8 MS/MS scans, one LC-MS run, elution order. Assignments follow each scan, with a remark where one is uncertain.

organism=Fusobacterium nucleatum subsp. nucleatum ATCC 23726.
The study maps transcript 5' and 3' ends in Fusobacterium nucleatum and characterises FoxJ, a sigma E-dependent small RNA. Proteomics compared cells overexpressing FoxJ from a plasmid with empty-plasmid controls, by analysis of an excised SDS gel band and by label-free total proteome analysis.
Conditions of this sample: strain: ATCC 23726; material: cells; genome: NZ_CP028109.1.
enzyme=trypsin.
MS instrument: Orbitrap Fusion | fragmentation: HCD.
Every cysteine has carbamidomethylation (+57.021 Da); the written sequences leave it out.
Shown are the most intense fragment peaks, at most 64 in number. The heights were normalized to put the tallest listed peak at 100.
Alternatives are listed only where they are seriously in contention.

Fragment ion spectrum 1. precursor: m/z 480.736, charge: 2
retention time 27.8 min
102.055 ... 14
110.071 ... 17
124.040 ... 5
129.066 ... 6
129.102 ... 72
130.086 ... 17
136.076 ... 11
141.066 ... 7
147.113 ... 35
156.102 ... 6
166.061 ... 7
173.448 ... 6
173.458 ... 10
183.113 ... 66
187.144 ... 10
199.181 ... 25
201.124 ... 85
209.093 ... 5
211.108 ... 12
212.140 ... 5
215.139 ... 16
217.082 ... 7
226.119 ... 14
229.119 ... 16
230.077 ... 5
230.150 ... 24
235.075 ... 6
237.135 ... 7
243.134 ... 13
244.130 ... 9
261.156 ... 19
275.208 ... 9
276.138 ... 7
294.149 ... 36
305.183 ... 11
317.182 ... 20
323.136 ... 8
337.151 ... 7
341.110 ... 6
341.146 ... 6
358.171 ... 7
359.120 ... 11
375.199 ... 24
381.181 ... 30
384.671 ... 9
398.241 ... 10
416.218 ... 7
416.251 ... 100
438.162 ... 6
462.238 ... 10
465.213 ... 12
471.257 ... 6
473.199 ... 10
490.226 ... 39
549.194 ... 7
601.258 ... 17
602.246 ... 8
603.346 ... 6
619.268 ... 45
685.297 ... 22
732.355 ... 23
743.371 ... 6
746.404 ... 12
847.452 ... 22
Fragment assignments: 102.055 -> a1, 129.102 -> y1-H2O, 130.086 -> y1-NH3, 147.113 -> y1, 201.124 -> a2, 211.108 -> b2-H2O, 229.119 -> b2, 244.130 -> y2-NH3, 261.156 -> y2, 341.110 -> internal-EDN-H2O, 358.171 -> y3-NH3, 359.120 -> internal-EDN, 375.199 -> y3, 416.218 -> y7++, 473.199 -> y4-NH3, 490.226 -> y4, 601.258 -> y5-H2O, 602.246 -> y5-NH3, 619.268 -> y5, 732.355 -> y6
Possible sequences:
1. EVLEDNNK (prob. 0.99)
Modifications: none | Chemical formula: C39H65N11O17 | Monoisotopic mass: 959.4560 Da | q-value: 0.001 | Species: Fusobacterium nucleatum | Residues whose order the peaks leave open: none

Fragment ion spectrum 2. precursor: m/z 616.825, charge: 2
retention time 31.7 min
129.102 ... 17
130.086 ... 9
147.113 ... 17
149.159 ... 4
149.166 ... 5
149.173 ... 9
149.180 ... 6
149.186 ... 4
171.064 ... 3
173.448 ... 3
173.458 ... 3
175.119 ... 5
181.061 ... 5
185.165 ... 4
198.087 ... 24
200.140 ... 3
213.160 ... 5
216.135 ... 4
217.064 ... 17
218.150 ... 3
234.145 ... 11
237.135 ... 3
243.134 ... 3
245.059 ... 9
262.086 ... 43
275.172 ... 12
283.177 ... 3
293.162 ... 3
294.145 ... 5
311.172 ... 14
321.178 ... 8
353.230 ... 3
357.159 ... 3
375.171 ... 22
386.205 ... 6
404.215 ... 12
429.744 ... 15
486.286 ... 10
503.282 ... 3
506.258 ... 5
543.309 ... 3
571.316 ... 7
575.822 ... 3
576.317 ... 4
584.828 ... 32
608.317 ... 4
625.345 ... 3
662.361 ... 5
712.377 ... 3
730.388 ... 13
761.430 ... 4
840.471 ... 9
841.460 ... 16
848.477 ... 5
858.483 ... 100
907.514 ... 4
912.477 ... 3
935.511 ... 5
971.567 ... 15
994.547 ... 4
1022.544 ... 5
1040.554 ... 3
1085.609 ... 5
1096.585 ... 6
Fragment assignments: 129.102 -> y1-H2O, 130.086 -> y1-NH3, 147.113 -> y1, 198.087 -> b2-CH4SO, 216.135 -> y2-H2O, 234.145 -> y2, 245.059 -> b2-NH3, 262.086 -> b2, 311.172 -> b3-CH4SO, 321.178 -> y3, 353.230 -> internal-PVR, 357.159 -> b3-H2O, 375.171 -> b3, 429.744 -> y8++, 486.286 -> y9++, 506.258 -> y5, 543.309 -> y10++, 584.828 -> parent-CH4SO++, 608.317 -> parent-NH3++, 625.345 -> internal-PVRGQS, 662.361 -> y6, 761.430 -> y7, 840.471 -> y8-H2O, 841.460 -> y8-NH3, 848.477 -> b8-CH4SO, 858.483 -> y8, 912.477 -> b8, 935.511 -> b9-CH4SO, 971.567 -> y9, 1022.544 -> b10-CH4SO, 1085.609 -> y10
Possible sequences:
1. M(ox)NLPVRGQSSK (prob. 0.99)
Modifications: oxidation on M1 | Chemical formula: C50H89N17O17S | Monoisotopic mass: 1231.6343 Da | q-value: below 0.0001 | Species: Fusobacterium nucleatum | Residues whose order the peaks leave open: G7-Q8

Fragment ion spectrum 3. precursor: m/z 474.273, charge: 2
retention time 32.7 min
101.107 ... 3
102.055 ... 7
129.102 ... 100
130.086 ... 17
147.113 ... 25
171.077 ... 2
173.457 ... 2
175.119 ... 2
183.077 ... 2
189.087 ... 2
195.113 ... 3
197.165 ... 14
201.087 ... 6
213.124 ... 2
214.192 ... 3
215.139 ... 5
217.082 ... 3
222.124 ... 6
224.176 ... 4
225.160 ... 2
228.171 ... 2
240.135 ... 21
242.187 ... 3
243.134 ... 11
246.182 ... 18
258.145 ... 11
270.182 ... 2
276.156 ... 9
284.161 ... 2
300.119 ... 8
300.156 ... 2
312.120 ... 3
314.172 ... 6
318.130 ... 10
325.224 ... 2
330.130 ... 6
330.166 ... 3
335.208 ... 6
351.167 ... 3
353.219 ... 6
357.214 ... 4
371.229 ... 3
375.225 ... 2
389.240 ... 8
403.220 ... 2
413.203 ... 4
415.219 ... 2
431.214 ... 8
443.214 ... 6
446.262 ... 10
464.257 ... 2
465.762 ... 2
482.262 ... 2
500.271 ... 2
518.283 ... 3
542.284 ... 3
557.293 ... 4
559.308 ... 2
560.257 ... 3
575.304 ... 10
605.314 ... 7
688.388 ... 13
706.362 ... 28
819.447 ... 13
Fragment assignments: 101.107 -> a1, 102.055 -> imm. E, 129.102 -> y1-H2O, 130.086 -> y1-NH3, 147.113 -> y1, 214.192 -> a2, 224.176 -> b2-H2O, 225.160 -> b2-NH3, 242.187 -> b2, 258.145 -> y2-H2O, 276.156 -> y2, 300.119 -> internal-TSE-H2O, 318.130 -> internal-TSE, 325.224 -> b3-H2O, 330.166 -> internal-SEL, 371.229 -> y3-H2O, 389.240 -> y3, 431.214 -> internal-ITSE, 465.762 -> parent-NH3++, 500.271 -> y4-H2O, 518.283 -> y4, 542.284 -> b5-NH3, 559.308 -> b5, 605.314 -> y5, 706.362 -> y6, 819.447 -> y7
Possible sequences:
1. KITSELEK (prob. 0.99)
Modifications: none | Chemical formula: C41H74N10O15 | Monoisotopic mass: 946.5335 Da | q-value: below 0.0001 | Species: Fusobacterium nucleatum | Residues whose order the peaks leave open: none
Another precursor seems to contribute: EKLEAEVK (2+), giving 246.182 -> y2, 375.225 -> y3, 446.262 -> y4, 575.304 -> y5, 688.388 -> y6

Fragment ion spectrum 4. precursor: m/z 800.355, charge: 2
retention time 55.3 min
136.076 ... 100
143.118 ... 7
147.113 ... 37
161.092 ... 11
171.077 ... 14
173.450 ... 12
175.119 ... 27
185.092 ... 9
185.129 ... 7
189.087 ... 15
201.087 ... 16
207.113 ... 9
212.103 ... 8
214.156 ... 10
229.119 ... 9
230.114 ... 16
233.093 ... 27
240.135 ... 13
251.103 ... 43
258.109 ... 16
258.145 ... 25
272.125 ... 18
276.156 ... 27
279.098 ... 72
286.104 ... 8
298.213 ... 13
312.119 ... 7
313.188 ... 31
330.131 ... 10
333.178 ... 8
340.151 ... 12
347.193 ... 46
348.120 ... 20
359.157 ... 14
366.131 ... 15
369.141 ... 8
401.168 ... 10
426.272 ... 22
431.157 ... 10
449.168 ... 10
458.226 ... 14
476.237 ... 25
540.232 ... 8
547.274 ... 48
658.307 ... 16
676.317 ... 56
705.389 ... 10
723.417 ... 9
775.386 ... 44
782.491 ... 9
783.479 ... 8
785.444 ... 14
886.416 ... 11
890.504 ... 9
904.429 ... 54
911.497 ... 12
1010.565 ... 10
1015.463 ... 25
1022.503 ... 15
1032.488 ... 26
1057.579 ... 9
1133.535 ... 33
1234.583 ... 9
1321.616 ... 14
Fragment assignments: 136.076 -> imm. Y, 147.113 -> y1, 161.092 -> internal-ST-CO, 171.077 -> internal-ST-H2O, 189.087 -> internal-ST, 201.087 -> internal-EA, 212.103 -> internal-TQ-H2O, 229.119 -> internal-EV, 230.114 -> internal-TQ, 251.103 -> a2, 258.109 -> internal-QE, 258.145 -> y2-H2O, 272.125 -> internal-AEA, 276.156 -> y2, 279.098 -> b2, 312.119 -> internal-EAE-H2O, 330.131 -> internal-EAE, 347.193 -> y3, 348.120 -> b3-H2O, 359.157 -> internal-TQE, 366.131 -> b3, 401.168 -> internal-EAEA, 449.168 -> b4-H2O, 458.226 -> y4-H2O, 476.237 -> y4, 547.274 -> y5, 658.307 -> y6-H2O, 676.317 -> y6, 775.386 -> y7, 886.416 -> y8-H2O, 904.429 -> y8, 1015.463 -> y9-NH3, 1032.488 -> y9, 1133.535 -> y10, 1234.583 -> y11, 1321.616 -> y12
Possible sequences:
1. YDSTTQEVEAEAEK (prob. 0.99)
Modifications: none | Chemical formula: C66H102N16O30 | Monoisotopic mass: 1598.6948 Da | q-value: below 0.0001 | Species: Fusobacterium nucleatum | Residues whose order the peaks leave open: Y1-D2

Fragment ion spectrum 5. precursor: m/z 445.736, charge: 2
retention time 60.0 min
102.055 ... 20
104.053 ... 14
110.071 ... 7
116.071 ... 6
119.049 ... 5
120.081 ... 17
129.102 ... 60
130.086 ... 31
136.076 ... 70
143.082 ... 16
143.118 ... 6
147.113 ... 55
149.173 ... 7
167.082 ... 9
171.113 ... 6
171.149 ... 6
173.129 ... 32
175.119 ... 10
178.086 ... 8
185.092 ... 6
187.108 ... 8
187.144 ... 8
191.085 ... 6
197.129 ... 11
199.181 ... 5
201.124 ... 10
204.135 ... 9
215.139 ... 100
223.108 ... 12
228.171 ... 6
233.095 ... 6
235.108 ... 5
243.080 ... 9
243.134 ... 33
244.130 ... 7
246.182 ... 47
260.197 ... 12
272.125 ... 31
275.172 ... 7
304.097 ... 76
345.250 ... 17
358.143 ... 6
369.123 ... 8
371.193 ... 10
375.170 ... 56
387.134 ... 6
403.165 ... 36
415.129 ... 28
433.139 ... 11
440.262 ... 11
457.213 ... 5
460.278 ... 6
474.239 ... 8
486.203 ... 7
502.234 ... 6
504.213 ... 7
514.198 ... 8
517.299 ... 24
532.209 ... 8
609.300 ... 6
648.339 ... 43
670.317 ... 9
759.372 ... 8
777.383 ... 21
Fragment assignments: 102.055 -> imm. E, 104.053 -> imm. M, 129.102 -> y1-H2O, 130.086 -> y1-NH3, 147.113 -> y1, 215.139 -> a2, 228.171 -> y2-H2O, 243.134 -> b2, 246.182 -> y2, 272.125 -> internal-GDV, 304.097 -> internal-MGD, 345.250 -> y3, 371.193 -> internal-GDVV, 403.165 -> internal-MGDV, 433.139 -> internal-EMGD, 460.278 -> y4, 517.299 -> y5, 648.339 -> y6, 759.372 -> y7-H2O, 777.383 -> y7
Possible sequences:
1. LEMGDVVK (prob. 0.99)
Modifications: none | Chemical formula: C38H67N9O13S | Monoisotopic mass: 889.4579 Da | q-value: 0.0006 | Species: Fusobacterium nucleatum | Residues whose order the peaks leave open: none

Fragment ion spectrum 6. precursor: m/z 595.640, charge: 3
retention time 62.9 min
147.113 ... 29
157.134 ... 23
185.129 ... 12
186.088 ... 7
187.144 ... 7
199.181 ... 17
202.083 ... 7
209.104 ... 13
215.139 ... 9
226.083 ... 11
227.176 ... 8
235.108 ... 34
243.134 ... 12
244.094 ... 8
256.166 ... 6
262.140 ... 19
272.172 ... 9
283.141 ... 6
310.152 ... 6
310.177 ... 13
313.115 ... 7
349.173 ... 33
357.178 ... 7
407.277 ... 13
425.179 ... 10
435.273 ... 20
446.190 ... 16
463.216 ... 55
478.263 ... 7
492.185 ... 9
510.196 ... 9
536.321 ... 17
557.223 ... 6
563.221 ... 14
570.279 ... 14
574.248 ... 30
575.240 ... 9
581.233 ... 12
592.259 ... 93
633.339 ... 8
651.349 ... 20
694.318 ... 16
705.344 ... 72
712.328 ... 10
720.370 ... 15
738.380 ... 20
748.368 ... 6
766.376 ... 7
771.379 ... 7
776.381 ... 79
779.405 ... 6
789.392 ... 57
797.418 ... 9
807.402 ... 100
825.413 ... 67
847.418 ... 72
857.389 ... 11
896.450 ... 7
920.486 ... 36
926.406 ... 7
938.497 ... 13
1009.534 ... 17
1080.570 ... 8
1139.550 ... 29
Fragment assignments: 147.113 -> y1, 157.134 -> internal-IA-CO, 185.129 -> internal-IA, 199.181 -> a2, 202.083 -> internal-NS, 209.104 -> internal-AH, 215.139 -> internal-IE-CO, 226.083 -> internal-EN-H2O, 227.176 -> b2, 243.134 -> internal-IE, 244.094 -> internal-EN, 256.166 -> internal-IAA, 262.140 -> y2, 310.152 -> internal-AHT, 349.173 -> y3, 357.178 -> internal-IEN, 407.277 -> a4, 425.179 -> internal-AHTD, 435.273 -> b4, 446.190 -> y4-NH3, 463.216 -> y4, 536.321 -> b5, 574.248 -> y5-H2O, 592.259 -> y5, 633.339 -> b6-H2O, 651.349 -> b6, 705.344 -> y6, 720.370 -> b7-H2O, 738.380 -> b7, 776.381 -> y7, 797.418 -> a8, 807.402 -> b8-H2O, 825.413 -> b8, 847.418 -> y8, 920.486 -> b9-H2O, 938.497 -> b9, 1009.534 -> b10, 1080.570 -> b11
Possible sequences:
1. IIAHTDSSIAAIENSDK (prob. 0.99)
Modifications: none | Chemical formula: C75H125N21O29 | Monoisotopic mass: 1783.8952 Da | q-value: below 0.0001 | Species: Fusobacterium nucleatum | Residues whose order the peaks leave open: A3-H4

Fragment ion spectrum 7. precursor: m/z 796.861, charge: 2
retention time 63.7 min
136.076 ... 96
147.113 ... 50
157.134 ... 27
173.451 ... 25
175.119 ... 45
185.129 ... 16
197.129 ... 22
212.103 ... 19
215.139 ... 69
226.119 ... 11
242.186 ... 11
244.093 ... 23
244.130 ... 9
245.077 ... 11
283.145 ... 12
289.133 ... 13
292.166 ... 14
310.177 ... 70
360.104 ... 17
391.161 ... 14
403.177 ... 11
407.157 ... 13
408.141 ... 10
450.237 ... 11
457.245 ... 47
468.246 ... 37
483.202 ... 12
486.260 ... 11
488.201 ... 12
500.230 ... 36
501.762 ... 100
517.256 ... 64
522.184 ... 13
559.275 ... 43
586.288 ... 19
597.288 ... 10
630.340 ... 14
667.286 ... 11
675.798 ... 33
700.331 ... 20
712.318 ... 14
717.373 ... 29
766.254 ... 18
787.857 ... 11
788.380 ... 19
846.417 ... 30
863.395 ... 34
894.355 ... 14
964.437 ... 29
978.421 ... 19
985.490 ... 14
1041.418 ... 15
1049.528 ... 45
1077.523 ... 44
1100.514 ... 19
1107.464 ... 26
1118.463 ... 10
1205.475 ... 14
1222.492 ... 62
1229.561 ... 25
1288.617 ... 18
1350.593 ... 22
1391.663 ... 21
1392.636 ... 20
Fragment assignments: 136.076 -> imm. Y, 147.113 -> y1, 215.139 -> a2, 242.186 -> internal-LK, 244.093 -> internal-NE, 244.130 -> internal-KD, 245.077 -> internal-DE, 292.166 -> y2-H2O, 310.177 -> y2, 360.104 -> internal-DED, 391.161 -> internal-NEF, 407.157 -> internal-YNE, 408.141 -> internal-EDY, 457.245 -> y3, 468.246 -> b4-H2O, 486.260 -> b4, 488.201 -> internal-KDED, 522.184 -> internal-EDYN, 586.288 -> y4, 597.288 -> b5-H2O, 667.286 -> y10-NH3++, 675.798 -> y10++, 700.331 -> y5, 712.318 -> b6-H2O, 787.857 -> parent-H2O++, 863.395 -> y6, 978.421 -> y7, 1107.464 -> y8, 1118.463 -> b9-H2O, 1205.475 -> y9-NH3, 1222.492 -> y9, 1350.593 -> y10
Possible sequences:
1. ELKDEDYNEFYK (prob. 0.99)
Modifications: none | Chemical formula: C72H101N15O26 | Monoisotopic mass: 1591.7042 Da | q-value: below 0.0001 | Species: Fusobacterium nucleatum | Residues whose order the peaks leave open: E1-L2
Another precursor seems to contribute: ALYEDRESIPNMR (2+), giving 175.119 -> y1, 185.129 -> b2, 517.256 -> y4, 630.340 -> y5, 717.373 -> y6, 846.417 -> y7, 964.437 -> b8, 1077.523 -> b9, 1288.617 -> b11

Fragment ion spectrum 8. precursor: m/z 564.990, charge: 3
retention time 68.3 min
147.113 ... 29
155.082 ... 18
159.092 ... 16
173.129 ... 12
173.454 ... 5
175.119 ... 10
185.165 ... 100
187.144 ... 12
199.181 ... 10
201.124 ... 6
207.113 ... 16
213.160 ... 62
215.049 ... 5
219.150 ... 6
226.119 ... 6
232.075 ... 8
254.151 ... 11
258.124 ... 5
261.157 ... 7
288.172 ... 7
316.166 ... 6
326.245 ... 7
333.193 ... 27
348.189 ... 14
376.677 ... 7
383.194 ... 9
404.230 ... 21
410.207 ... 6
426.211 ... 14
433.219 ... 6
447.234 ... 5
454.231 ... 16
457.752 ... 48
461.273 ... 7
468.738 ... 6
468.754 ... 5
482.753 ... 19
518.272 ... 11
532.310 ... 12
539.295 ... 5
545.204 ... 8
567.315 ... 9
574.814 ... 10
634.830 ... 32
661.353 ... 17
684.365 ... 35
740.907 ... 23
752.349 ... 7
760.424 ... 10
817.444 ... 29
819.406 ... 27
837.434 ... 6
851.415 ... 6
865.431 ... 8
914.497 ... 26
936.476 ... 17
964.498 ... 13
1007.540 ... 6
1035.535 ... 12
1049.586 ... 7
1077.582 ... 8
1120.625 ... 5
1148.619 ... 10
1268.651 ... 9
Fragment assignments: 147.113 -> y1, 159.092 -> imm. W, 185.165 -> a2, 213.160 -> b2, 316.166 -> y2-NH3, 326.245 -> b3, 333.193 -> y2, 404.230 -> y3, 634.830 -> y12++, 684.365 -> y13++, 740.907 -> y14++, 837.434 -> y7-NH3, 1268.651 -> y12
Possible sequences:
1. VLIVGSGGREHAIAWK (prob. 0.45)
2. VLIVGSGGREHALAWK (prob. 0.45)